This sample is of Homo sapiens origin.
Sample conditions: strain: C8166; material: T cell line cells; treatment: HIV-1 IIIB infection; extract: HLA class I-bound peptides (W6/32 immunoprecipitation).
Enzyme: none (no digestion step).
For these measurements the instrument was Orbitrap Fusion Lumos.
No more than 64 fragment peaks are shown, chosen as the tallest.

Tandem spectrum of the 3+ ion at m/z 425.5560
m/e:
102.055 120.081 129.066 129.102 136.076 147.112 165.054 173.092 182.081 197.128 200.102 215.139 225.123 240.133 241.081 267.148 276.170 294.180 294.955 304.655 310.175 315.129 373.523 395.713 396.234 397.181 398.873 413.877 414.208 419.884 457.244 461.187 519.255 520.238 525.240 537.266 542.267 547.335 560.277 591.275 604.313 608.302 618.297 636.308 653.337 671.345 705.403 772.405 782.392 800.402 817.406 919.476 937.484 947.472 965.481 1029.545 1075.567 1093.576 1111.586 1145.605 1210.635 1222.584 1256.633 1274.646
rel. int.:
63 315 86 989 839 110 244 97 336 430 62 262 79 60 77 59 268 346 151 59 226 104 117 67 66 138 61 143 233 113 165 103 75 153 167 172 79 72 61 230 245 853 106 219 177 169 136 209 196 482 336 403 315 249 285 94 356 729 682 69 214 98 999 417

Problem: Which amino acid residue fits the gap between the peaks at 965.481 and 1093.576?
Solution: The two peaks differ by 128.095; this matches lysine (K), residue mass 128.095.

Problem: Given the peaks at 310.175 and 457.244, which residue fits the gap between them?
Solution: That is a gap of 147.069, so it matches phenylalanine (F) (residue mass 147.068).

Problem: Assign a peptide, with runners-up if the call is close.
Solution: {"EERQKFFKY": "99%"}

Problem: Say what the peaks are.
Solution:
102.055,a1
120.081,immonium F
136.076,immonium Y
182.081,y1
241.081,b2-H2O
310.175,y2
397.181,b3-H2O
414.208,int. ERQ
419.884,precursor-NH3+++
457.244,y3
525.240,b4-H2O
604.313,y4
653.337,b5-H2O
671.345,b5
800.402,b6-H2O
937.484,a7
947.472,b7-H2O
965.481,b7
1075.567,b8-H2O
1093.576,b8
1145.605,y8
1274.646,precursor

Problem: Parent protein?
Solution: F-box/LRR-repeat protein 5 (FBXL5, Q9UKA1), residues 178 to 186.

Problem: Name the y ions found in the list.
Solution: y1, y2, y3, y4 and y8.